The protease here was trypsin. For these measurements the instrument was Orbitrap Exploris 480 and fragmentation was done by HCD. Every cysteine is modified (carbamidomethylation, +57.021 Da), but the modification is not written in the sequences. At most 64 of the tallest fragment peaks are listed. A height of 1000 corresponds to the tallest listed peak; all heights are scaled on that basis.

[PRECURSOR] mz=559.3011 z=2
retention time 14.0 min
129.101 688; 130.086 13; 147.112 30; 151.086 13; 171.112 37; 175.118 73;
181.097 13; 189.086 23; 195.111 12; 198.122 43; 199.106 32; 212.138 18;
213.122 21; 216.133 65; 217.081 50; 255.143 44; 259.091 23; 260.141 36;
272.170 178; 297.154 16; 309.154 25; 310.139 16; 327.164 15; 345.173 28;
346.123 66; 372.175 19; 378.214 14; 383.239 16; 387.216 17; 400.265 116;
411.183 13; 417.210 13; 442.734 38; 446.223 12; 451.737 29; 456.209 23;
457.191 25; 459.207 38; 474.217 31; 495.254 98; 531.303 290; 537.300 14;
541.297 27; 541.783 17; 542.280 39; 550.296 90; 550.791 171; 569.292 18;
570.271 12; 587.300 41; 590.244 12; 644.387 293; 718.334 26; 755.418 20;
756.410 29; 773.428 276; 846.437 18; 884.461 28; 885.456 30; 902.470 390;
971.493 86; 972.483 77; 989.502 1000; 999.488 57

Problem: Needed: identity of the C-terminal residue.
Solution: That is arginine (R).

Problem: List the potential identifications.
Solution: KSEEIMKPR
Chance of being right: 0.99

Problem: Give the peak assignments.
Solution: 989.502 -> y8; 902.470 -> y7; 644.387 -> y5; 531.303 -> y4; 773.428 -> y6; 272.170 -> y2; 550.791 -> parent-NH3^2; 400.265 -> y3; 495.254 -> y8^2; 550.296 -> parent-H2O^2; 971.493 -> y8-H2O; 972.483 -> y8-NH3; 175.118 -> y1; 346.123 -> internal-SEE; 216.133 -> b2; 217.081 -> internal-SE; 255.143 -> y2-NH3; 198.122 -> b2-H2O; 587.300 -> b5; 442.734 -> y7-H2O^2; 459.207 -> internal-SEEI; 260.141 -> internal-MK; 199.106 -> b2-NH3; 474.217 -> b4; 451.737 -> y7^2; 345.173 -> b3; 884.461 -> y7-H2O; 718.334 -> b6; 457.191 -> b4-NH3; 259.091 -> internal-EE; 189.086 -> internal-SE-CO; 456.209 -> b4-H2O; 755.418 -> y6-H2O; 372.175 -> internal-EEI; 569.292 -> b5-H2O; 846.437 -> b7; 387.216 -> y6^2; 383.239 -> y3-NH3; 327.164 -> b3-H2O; 378.214 -> y6-H2O^2; 446.223 -> a4; 570.271 -> b5-NH3